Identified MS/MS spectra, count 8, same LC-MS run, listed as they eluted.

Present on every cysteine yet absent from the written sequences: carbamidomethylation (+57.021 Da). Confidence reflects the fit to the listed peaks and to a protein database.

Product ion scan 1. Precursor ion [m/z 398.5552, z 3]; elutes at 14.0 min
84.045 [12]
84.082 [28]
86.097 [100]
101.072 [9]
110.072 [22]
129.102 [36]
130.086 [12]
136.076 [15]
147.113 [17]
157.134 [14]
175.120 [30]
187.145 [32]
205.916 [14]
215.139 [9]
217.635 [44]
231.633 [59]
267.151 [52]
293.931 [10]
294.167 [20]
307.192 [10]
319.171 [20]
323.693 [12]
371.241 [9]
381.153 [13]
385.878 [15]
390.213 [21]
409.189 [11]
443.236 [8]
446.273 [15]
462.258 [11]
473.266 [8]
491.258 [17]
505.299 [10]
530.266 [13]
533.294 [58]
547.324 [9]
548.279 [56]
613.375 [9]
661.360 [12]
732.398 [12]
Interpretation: RHPAALGTASGR (confidence 0.99)
Molecular formula: C49H84N20O15
Theoretical neutral mass: 1192.6425 Da
Species: Pristionchus pacificus
Peak identities:
84.045 [12] unassigned
84.082 [28] unassigned
86.097 [100] imm. L/I
101.072 [9] unassigned
110.072 [22] imm. H
129.102 [36] unassigned
130.086 [12] unassigned
136.076 [15] unassigned
147.113 [17] unassigned
157.134 [14] unassigned
175.120 [30] y1
187.145 [32] unassigned
205.916 [14] unassigned
215.139 [9] unassigned
217.635 [44] unassigned
231.633 [59] b4++
267.151 [52] b5++
293.931 [10] unassigned
294.167 [20] b2
307.192 [10] unassigned
319.171 [20] y3
323.693 [12] b6++
371.241 [9] unassigned
381.153 [13] unassigned
385.878 [15] unassigned
390.213 [21] y4
409.189 [11] unassigned
443.236 [8] unassigned
446.273 [15] unassigned
462.258 [11] b4
473.266 [8] unassigned
491.258 [17] y5
505.299 [10] a5
530.266 [13] y6-H2O
533.294 [58] b5
547.324 [9] unassigned
548.279 [56] y6
613.375 [9] unassigned
661.360 [12] y7
732.398 [12] y8

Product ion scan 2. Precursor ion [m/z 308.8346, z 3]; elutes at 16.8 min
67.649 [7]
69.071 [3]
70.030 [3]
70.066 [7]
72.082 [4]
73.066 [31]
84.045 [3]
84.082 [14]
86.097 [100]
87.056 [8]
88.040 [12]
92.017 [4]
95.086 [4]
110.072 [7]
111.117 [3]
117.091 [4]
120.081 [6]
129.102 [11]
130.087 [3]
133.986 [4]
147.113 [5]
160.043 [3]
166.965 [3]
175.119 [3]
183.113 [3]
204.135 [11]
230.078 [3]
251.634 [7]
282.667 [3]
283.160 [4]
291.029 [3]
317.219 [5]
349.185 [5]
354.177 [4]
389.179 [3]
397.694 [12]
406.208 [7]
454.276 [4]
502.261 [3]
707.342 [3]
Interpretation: LNDQHLGK (confidence 0.99)
Molecular formula: C39H65N13O13
Theoretical neutral mass: 923.4825 Da
Peak identities:
67.649 [7] unassigned
69.071 [3] unassigned
70.030 [3] unassigned
70.066 [7] unassigned
72.082 [4] unassigned
73.066 [31] unassigned
84.045 [3] imm. Q-NH3
84.082 [14] imm. K-NH3
86.097 [100] imm. L/I
87.056 [8] imm. N
88.040 [12] imm. D
92.017 [4] unassigned
95.086 [4] unassigned
110.072 [7] imm. H
111.117 [3] unassigned
117.091 [4] unassigned
120.081 [6] unassigned
129.102 [11] y1-H2O
130.087 [3] y1-NH3
133.986 [4] unassigned
147.113 [5] y1
160.043 [3] unassigned
166.965 [3] unassigned
175.119 [3] unassigned
183.113 [3] unassigned
204.135 [11] y2
230.078 [3] internal ND
251.634 [7] unassigned
282.667 [3] unassigned
283.160 [4] y5-NH3++
291.029 [3] unassigned
317.219 [5] y3
349.185 [5] y6++
354.177 [4] unassigned
389.179 [3] unassigned
397.694 [12] y7-NH3++
406.208 [7] y7++
454.276 [4] y4
502.261 [3] unassigned
707.342 [3] unassigned

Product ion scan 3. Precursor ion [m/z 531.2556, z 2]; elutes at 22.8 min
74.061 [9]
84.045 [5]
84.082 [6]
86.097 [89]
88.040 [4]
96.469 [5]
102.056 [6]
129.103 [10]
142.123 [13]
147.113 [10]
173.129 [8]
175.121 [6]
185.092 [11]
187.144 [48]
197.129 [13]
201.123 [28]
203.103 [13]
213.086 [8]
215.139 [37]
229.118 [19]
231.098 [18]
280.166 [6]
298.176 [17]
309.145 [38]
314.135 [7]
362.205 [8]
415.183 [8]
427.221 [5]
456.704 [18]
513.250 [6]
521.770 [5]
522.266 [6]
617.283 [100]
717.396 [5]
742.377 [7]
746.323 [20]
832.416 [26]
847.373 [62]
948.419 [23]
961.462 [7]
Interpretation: ITTEPNCAR (confidence 0.99)
Molecular formula: C42H72N14O16S
Theoretical neutral mass: 1060.4971 Da
Species: Pristionchus pacificus
Peak identities:
74.061 [9] imm. T
84.045 [5] imm. E-H2O
84.082 [6] unassigned
86.097 [89] imm. L/I
88.040 [4] unassigned
96.469 [5] unassigned
102.056 [6] imm. E
129.103 [10] unassigned
142.123 [13] unassigned
147.113 [10] unassigned
173.129 [8] unassigned
175.121 [6] y1
185.092 [11] internal TT-H2O
187.144 [48] a2
197.129 [13] b2-H2O
201.123 [28] unassigned
203.103 [13] internal TT
213.086 [8] internal TE-H2O
215.139 [37] b2
229.118 [19] unassigned
231.098 [18] internal TE
280.166 [6] unassigned
298.176 [17] b3-H2O
309.145 [38] y5++
314.135 [7] unassigned
362.205 [8] unassigned
415.183 [8] y7-H2O++
427.221 [5] b4-H2O
456.704 [18] unassigned
513.250 [6] unassigned
521.770 [5] unassigned
522.266 [6] unassigned
617.283 [100] y5
717.396 [5] unassigned
742.377 [7] unassigned
746.323 [20] y6
832.416 [26] unassigned
847.373 [62] y7
948.419 [23] y8
961.462 [7] unassigned

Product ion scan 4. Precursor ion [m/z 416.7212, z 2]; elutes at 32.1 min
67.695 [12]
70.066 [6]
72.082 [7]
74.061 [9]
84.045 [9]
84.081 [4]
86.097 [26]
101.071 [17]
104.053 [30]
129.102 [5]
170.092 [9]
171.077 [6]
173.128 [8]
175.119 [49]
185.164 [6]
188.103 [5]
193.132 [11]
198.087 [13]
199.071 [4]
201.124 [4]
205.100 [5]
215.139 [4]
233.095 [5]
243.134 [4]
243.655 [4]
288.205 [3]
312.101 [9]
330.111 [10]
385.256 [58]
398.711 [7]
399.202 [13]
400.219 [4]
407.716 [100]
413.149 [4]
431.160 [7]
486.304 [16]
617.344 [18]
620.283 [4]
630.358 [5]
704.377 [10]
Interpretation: QSMTPIR (confidence 0.99)
Molecular formula: C34H61N11O11S
Theoretical neutral mass: 831.4273 Da
Peak identities:
67.695 [12] unassigned
70.066 [6] imm. P
72.082 [7] unassigned
74.061 [9] imm. T
84.045 [9] imm. Q-NH3
84.081 [4] unassigned
86.097 [26] imm. L/I
101.071 [17] a1
104.053 [30] imm. M
129.102 [5] unassigned
170.092 [9] unassigned
171.077 [6] unassigned
173.128 [8] unassigned
175.119 [49] y1
185.164 [6] unassigned
188.103 [5] a2
193.132 [11] unassigned
198.087 [13] b2-H2O
199.071 [4] b2-NH3
201.124 [4] unassigned
205.100 [5] internal MT-CO
215.139 [4] unassigned
233.095 [5] internal MT
243.134 [4] unassigned
243.655 [4] y4++
288.205 [3] y2
312.101 [9] unassigned
330.111 [10] b3-NH3
385.256 [58] y3
398.711 [7] unassigned
399.202 [13] unassigned
400.219 [4] unassigned
407.716 [100] precursor-H2O++
413.149 [4] unassigned
431.160 [7] b4-NH3
486.304 [16] y4
617.344 [18] y5
620.283 [4] unassigned
630.358 [5] unassigned
704.377 [10] y6

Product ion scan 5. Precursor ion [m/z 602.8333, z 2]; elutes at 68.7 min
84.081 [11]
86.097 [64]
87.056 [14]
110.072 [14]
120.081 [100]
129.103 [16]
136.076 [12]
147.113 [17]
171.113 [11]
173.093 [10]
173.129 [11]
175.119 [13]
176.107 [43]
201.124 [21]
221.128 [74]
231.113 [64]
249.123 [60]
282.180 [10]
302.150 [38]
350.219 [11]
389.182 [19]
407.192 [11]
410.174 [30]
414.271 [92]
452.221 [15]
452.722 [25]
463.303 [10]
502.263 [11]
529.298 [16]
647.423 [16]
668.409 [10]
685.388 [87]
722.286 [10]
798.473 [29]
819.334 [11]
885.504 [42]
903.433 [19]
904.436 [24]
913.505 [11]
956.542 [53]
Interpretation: FTASLGVDPAVK (confidence 0.99)
Molecular formula: C55H89N13O17
Theoretical neutral mass: 1203.6499 Da
Peak identities:
84.081 [11] imm. K-NH3
86.097 [64] imm. L/I
87.056 [14] unassigned
110.072 [14] unassigned
120.081 [100] imm. F
129.103 [16] y1-H2O
136.076 [12] unassigned
147.113 [17] y1
171.113 [11] internal LG
173.093 [10] internal TA
173.129 [11] internal SL-CO
175.119 [13] unassigned
176.107 [43] unassigned
201.124 [21] internal SL
221.128 [74] a2
231.113 [64] b2-H2O
249.123 [60] b2
282.180 [10] unassigned
302.150 [38] b3-H2O
350.219 [11] unassigned
389.182 [19] b4-H2O
407.192 [11] b4
410.174 [30] unassigned
414.271 [92] y4
452.221 [15] unassigned
452.722 [25] unassigned
463.303 [10] unassigned
502.263 [11] b5-H2O
529.298 [16] y5
647.423 [16] unassigned
668.409 [10] unassigned
685.388 [87] y7
722.286 [10] unassigned
798.473 [29] y8
819.334 [11] unassigned
885.504 [42] y9
903.433 [19] unassigned
904.436 [24] unassigned
913.505 [11] unassigned
956.542 [53] y10

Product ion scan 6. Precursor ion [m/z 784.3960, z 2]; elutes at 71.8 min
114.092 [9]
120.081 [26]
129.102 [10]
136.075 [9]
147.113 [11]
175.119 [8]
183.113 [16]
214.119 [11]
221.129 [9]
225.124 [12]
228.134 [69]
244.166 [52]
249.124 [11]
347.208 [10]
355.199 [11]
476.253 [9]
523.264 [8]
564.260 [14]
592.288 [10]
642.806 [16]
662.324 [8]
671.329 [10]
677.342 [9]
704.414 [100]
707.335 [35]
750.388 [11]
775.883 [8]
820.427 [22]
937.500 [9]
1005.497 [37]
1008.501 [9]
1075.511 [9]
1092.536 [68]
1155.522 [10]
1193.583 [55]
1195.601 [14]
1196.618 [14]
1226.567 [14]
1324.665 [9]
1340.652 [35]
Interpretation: GAVFTSGQLGNYEPK (confidence 0.99)
Molecular formula: C70H106N18O23
Theoretical neutral mass: 1566.7678 Da
Species: Pristionchus pacificus
Peak identities:
114.092 [9] unassigned
120.081 [26] imm. F
129.102 [10] y1-H2O
136.075 [9] imm. Y
147.113 [11] y1
175.119 [8] unassigned
183.113 [16] unassigned
214.119 [11] unassigned
221.129 [9] internal FT-CO
225.124 [12] unassigned
228.134 [69] b3
244.166 [52] y2
249.124 [11] internal FT
347.208 [10] unassigned
355.199 [11] y3-H2O
476.253 [9] b5
523.264 [8] unassigned
564.260 [14] unassigned
592.288 [10] unassigned
642.806 [16] unassigned
662.324 [8] y12-NH3++
671.329 [10] unassigned
677.342 [9] unassigned
704.414 [100] unassigned
707.335 [35] y6
750.388 [11] unassigned
775.883 [8] precursor-NH3++
820.427 [22] y7
937.500 [9] unassigned
1005.497 [37] y9
1008.501 [9] unassigned
1075.511 [9] y10-NH3
1092.536 [68] y10
1155.522 [10] unassigned
1193.583 [55] y11
1195.601 [14] unassigned
1196.618 [14] unassigned
1226.567 [14] unassigned
1324.665 [9] unassigned
1340.652 [35] y12

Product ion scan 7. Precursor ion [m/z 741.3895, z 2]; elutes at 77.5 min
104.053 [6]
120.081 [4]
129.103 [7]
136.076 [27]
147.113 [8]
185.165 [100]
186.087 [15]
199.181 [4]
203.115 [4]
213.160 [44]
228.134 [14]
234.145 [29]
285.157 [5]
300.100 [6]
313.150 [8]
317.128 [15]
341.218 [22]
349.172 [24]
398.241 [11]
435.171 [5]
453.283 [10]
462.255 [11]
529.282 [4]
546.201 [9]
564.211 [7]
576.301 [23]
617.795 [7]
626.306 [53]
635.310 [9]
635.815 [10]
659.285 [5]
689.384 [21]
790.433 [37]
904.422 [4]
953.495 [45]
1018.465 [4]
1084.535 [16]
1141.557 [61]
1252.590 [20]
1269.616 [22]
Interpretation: LVQGMYTLNIDSK (confidence 0.99)
Molecular formula: C65H108N16O21S
Theoretical neutral mass: 1480.7596 Da
Species: Pristionchus pacificus
Peak identities:
104.053 [6] imm. M
120.081 [4] unassigned
129.103 [7] y1-H2O
136.076 [27] imm. Y
147.113 [8] y1
185.165 [100] a2
186.087 [15] internal QG
199.181 [4] unassigned
203.115 [4] unassigned
213.160 [44] b2
228.134 [14] internal VQ
234.145 [29] y2
285.157 [5] internal VQG
300.100 [6] unassigned
313.150 [8] unassigned
317.128 [15] internal QGM
341.218 [22] b3
349.172 [24] y3
398.241 [11] b4
435.171 [5] unassigned
453.283 [10] unassigned
462.255 [11] y4
529.282 [4] b5
546.201 [9] unassigned
564.211 [7] unassigned
576.301 [23] y5
617.795 [7] unassigned
626.306 [53] y11-H2O++
635.310 [9] y11++
635.815 [10] y11++ M+1
659.285 [5] unassigned
689.384 [21] y6
790.433 [37] y7
904.422 [4] unassigned
953.495 [45] y8
1018.465 [4] unassigned
1084.535 [16] y9
1141.557 [61] y10
1252.590 [20] y11-NH3
1269.616 [22] y11

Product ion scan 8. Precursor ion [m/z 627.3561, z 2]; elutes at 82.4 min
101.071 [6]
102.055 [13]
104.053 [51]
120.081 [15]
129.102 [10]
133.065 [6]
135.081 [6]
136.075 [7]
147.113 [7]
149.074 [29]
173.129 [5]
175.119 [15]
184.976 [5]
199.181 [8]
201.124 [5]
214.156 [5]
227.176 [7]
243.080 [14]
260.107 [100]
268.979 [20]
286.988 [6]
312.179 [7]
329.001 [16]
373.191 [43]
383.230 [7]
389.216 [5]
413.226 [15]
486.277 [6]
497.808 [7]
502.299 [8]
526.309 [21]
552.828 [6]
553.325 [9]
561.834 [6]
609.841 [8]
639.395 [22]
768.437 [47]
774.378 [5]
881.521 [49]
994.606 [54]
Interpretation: MQLLEIITHR (confidence 0.99)
Molecular formula: C55H96N16O15S
Theoretical neutral mass: 1252.6962 Da
Species: Pristionchus pacificus
Peak identities:
101.071 [6] imm. Q
102.055 [13] imm. E
104.053 [51] imm. M
120.081 [15] unassigned
129.102 [10] unassigned
133.065 [6] unassigned
135.081 [6] unassigned
136.075 [7] unassigned
147.113 [7] unassigned
149.074 [29] unassigned
173.129 [5] unassigned
175.119 [15] y1
184.976 [5] unassigned
199.181 [8] internal LL-CO
201.124 [5] unassigned
214.156 [5] unassigned
227.176 [7] internal LL
243.080 [14] b2-NH3
260.107 [100] b2
268.979 [20] unassigned
286.988 [6] unassigned
312.179 [7] y2
329.001 [16] unassigned
373.191 [43] b3
383.230 [7] unassigned
389.216 [5] unassigned
413.226 [15] y3
486.277 [6] b4
497.808 [7] y8++
502.299 [8] unassigned
526.309 [21] y4
552.828 [6] y9-H2O++
553.325 [9] y9-NH3++
561.834 [6] y9++
609.841 [8] unassigned
639.395 [22] y5
768.437 [47] y6
774.378 [5] unassigned
881.521 [49] y7
994.606 [54] y8

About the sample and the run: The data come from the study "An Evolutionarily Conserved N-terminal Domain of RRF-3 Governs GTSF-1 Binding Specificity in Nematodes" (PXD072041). Organisms in this study: Caenorhabditis briggsae and Pristionchus pacificus. The study tests whether the nematode GTSF-1 binds the RNA-dependent RNA polymerase RRF-3, rather than PIWI, across nematode species, and maps the binding domain. Immunoprecipitation with mass spectrometry of GTSF-1 from gravid adult lysates of C. briggsae and P. pacificus was compared with rabbit IgG control pull-downs or gtsf-1 deletion animals, with 4 biological replicates. Recorded for this sample: material: whole animals (gravid adults); genotype: wild type; treatment: IgG control (rabbit IgG); time: adult; extract: immunoprecipitation. Enzyme: trypsin. Tandem mass spectra were obtained on Q Exactive Plus by means of HCD fragmentation.